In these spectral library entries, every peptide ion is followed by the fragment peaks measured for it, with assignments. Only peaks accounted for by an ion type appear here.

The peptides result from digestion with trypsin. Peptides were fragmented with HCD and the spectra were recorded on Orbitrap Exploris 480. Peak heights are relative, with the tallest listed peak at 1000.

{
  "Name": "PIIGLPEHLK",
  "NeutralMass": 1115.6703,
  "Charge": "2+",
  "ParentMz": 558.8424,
  "mz_values": [102.055, 110.071, 129.102, 130.086, 147.112, 183.149, 211.144, 623.350, 793.457, 906.539, 1019.627],
  "intensity_values": [179, 138, 528, 222, 447, 1000, 604, 414, 468, 824, 127],
  "annotation": ["immonium E", "immonium H", "y1-H2O", "y1-NH3", "y1", "a2", "b2", "y5", "y7", "y8", "y9"]
}
Posterior probability: 99%